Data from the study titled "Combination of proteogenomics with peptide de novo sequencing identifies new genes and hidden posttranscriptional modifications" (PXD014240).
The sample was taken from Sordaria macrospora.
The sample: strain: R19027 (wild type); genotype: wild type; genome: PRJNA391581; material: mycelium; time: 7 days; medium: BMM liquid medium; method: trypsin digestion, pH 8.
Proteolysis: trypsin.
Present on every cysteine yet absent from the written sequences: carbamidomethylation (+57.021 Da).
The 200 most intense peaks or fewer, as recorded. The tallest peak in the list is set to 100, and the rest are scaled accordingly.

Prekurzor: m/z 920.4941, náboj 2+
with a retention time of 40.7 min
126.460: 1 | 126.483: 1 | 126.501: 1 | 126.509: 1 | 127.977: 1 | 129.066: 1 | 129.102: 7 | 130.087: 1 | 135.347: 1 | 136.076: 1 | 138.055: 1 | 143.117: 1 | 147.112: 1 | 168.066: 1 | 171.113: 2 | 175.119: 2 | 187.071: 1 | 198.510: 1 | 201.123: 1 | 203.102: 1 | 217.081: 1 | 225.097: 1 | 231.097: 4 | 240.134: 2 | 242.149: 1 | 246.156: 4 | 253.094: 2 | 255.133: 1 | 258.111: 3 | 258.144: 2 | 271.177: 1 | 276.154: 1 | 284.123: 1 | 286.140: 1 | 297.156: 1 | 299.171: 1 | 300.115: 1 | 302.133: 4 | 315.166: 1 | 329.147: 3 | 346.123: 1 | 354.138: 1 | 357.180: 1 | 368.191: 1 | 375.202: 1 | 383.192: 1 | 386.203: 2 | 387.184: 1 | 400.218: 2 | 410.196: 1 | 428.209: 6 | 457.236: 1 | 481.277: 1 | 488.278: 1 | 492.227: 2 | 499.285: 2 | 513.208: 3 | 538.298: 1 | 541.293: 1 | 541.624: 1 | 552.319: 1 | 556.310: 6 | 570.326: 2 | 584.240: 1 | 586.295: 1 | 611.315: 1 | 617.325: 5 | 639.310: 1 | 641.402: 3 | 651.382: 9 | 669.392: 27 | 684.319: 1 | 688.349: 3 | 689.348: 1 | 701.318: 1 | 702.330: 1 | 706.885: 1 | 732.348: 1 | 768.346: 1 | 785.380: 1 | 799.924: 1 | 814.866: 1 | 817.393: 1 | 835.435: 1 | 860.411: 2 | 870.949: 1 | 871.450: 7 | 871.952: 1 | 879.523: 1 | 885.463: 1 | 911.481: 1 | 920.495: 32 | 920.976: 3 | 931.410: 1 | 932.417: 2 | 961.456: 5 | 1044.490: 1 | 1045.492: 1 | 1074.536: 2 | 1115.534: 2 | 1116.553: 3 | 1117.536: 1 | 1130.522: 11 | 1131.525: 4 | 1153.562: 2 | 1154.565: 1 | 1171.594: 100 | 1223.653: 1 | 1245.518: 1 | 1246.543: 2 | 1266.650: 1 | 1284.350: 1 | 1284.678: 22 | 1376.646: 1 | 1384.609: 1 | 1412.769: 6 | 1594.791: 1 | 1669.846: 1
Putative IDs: {"VAAGEKLPLTQDEIEAR": "confident, 99%"}
Modified residues: none
Elemental formula: C79H134N22O28
Precursor error: -0.1 ppm
Share of listed intensity explained: 72%
Bond coverage: 16 of 16
From protein: Uncharacterized protein (SMACR_01282, A0A8S8ZXI4)
Position in protein: 366-382
Explained peaks:
AG internal	129.066
a2+	143.117
b2+	171.113
y1+	175.119
GE internal	187.071
EK-H2O internal	240.134
b3+	242.149
y2+	246.156
EK internal	258.144
a4+	271.177
GEK-H2O internal	297.156
b4+	299.171
GEK internal	315.166
AAGE internal	329.147
y3+	375.202
AGEK internal	386.203
a5+	400.218
b5-H2O+	410.196
b5+	428.209
y4+	488.278
b6-H2O+	538.298
b6+	556.310
y10++	586.295
y5+	617.325
a7+	641.402
b7-H2O+	651.382
b7+	669.392
PLTQDE internal	684.319
y12++	706.885
y6+	732.348
y14++	799.924
y15++	835.435
y7+	860.411
y16++	870.949
b9+	879.523
precursor-H2O++	911.481
precursor++	920.495
y8+	961.456
y9+	1074.536
y10+	1171.594
b12+	1223.653
y11-H2O+	1266.650
y11+	1284.678
y12+	1412.769